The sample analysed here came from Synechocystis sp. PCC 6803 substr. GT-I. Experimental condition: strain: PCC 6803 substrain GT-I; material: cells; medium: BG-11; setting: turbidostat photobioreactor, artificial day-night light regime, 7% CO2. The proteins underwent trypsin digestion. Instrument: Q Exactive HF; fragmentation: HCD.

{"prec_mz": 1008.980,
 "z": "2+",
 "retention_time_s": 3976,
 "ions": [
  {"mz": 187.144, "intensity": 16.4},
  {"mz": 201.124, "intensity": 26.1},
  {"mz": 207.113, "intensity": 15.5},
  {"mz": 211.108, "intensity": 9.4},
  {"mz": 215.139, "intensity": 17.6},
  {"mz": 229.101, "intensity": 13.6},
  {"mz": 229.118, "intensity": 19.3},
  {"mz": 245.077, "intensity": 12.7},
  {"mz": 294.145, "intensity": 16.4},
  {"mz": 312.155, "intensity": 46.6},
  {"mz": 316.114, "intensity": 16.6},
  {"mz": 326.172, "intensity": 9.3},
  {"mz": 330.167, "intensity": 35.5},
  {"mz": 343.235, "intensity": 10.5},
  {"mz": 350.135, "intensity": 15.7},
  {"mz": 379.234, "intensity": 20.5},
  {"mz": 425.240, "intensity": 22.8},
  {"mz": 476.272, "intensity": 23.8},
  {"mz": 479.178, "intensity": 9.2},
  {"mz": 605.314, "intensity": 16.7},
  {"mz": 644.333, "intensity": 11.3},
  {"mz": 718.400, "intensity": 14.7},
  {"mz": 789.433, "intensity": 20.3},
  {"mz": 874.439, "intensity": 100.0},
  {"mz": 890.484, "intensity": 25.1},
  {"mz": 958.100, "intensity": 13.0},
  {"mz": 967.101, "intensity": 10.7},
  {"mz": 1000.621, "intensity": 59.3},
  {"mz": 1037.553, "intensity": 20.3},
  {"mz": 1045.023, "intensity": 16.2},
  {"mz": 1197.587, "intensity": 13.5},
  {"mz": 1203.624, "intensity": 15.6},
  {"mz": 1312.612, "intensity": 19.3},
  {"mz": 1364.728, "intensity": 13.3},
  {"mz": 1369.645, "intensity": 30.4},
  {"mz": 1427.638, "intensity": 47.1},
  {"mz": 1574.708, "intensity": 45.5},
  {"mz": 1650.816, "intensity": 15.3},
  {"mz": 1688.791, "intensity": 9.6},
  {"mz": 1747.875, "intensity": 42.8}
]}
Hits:
  EVTLFDDC[Carbamidomethyl]FTALESLEK | very strong, 99%
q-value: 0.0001; Protein: tetrahydrofolate synthase (folC, P73842); Protein positions: 383-399; Species: Synechocystis sp.; Measured neutral mass: 2015.945 Da; Residues the ladder does not order: E1-V2, S14-K17
Fragment assignments: y12+ 1427.638 | b3-H2O+ 312.155 | y13+ 1574.708 | b3+ 330.167 | a2+ 201.124 | y8+ 890.484 | y4+ 476.272 | b4-H2O+ 425.240 | y9+ 1037.553 | y7+ 789.433 | b2+ 229.118 | y11+ 1312.612 | internal-TL 215.139 | y5+ 605.314 | internal-TL-CO 187.144 | y6+ 718.400 | y10+ 1197.587 | b2-H2O+ 211.108